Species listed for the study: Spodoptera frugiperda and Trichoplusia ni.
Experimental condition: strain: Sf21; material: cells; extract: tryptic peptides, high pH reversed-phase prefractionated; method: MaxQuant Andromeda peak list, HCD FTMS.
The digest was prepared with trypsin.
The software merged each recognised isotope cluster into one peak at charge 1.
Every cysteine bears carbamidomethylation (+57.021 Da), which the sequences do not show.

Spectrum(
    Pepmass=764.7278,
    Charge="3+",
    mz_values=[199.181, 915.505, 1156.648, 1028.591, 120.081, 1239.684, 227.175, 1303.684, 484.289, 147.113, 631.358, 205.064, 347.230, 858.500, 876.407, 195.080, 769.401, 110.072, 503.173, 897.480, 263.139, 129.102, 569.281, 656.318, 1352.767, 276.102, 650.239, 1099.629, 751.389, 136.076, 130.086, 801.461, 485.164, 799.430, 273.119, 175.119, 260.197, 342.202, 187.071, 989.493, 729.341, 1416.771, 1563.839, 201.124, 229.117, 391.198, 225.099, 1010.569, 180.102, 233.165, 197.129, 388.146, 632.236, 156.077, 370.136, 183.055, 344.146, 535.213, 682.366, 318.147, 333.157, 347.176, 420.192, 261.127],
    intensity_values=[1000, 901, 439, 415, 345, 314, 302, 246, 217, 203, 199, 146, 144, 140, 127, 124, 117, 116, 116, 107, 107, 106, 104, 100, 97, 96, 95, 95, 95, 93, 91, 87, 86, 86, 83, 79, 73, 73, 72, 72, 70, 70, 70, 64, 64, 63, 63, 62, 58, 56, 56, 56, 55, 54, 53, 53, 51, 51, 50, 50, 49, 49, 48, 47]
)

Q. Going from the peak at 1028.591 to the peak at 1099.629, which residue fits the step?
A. The match is alanine (A): gap 71.038, residue mass 71.037.

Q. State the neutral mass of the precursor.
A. 2291.162 Da, which is the difference m/z − 1.00728 multiplied by 3.

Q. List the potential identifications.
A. ILDDSGGAFIM[Oxidation]GAIGGGIFHSIK (high, 99%)

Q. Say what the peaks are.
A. a2 (199.181); y9 (915.505); y12 (1156.648); y10 (1028.591); imm F (120.081); y13-CH4SO (1239.684); b2 (227.175); y13 (1303.684); y4 (484.289); y1 (147.113); y5 (631.358); M[Oxidation]G internal (205.064); y3 (347.230); b9 (876.407); imm H (110.072); y1-H2O (129.102); y14-CH4SO (1352.767); M[Oxidation]GA internal (276.102); y11 (1099.629); y1-NH3 (130.086); y7 (801.461); SGGA internal (273.119); y2 (260.197); b3 (342.202); b10 (989.493); b8 (729.341); y14 (1416.771); y15 (1563.839); SI internal (201.124); LD internal (229.117); HS internal (225.099); LDD internal (344.146); IM[Oxidation]G internal (318.147); GGAF internal (333.157); IM[Oxidation] internal (261.127)

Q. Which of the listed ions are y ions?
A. y1, y2, y3, y4, y5, y7, y9, y10, y11, y12, y13, y14 and y15.

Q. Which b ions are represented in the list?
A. b2, b3, b8, b9 and b10.

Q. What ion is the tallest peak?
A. The ion a2 accounts for m/z 199.181: the first 2 residues (IL), charge 1+, minus CO.